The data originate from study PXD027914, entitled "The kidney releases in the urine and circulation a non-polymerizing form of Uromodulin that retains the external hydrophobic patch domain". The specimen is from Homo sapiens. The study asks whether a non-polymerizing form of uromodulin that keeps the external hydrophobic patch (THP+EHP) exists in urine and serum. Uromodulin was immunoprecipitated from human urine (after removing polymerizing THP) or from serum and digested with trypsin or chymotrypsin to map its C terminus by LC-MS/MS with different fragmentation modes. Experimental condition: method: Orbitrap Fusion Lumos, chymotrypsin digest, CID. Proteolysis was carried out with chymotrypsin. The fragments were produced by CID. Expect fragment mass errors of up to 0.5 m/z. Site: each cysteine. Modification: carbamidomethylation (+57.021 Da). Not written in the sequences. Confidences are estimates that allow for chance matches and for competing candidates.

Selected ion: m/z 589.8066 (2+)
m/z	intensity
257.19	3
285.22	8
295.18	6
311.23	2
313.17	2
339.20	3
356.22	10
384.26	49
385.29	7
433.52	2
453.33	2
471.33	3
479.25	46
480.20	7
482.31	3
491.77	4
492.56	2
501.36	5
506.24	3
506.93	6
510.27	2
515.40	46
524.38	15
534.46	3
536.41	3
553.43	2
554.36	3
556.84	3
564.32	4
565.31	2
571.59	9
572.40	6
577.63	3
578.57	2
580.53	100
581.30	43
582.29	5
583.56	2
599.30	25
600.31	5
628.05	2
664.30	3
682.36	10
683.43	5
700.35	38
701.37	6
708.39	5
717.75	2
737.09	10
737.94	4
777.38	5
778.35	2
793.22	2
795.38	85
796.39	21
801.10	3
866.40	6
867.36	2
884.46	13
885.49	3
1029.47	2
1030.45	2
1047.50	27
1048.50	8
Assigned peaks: 295.18 y2 +YL; 479.25 y4 +PS; 708.39 y6 +QT; 795.38 y7 +S; 285.22 b4; 384.26 b5 +V; 471.33 b6 +S; 599.30 b7 +Q; 700.35 b8 +T; 884.46 b10 +PS; 1047.50 b11 +Y; 777.38 y7-H2O; 682.36 b8-H2O; 866.40 b10-H2O; 1029.47 b11-H2O; 257.19 a4; 356.22 a5; 580.53 prec-H2O++; 385.29 b5 isotope; 480.20 y4 isotope; 600.31 b7 isotope; 701.37 b8 isotope; 796.39 y7 isotope; 885.49 b10 isotope; 1048.50 b11 isotope
Proposed peptide: VAGGVSQTPSYL, 99%
Mass error: +0.6 ppm | Intensity explained: 69% | Bonds covered: 7 of 11 | Protein match: Betaine--homocysteine S-methyltransferase 1 (BHMT, Q93088) | Residues the ladder does not order: V1-G4, P9-S10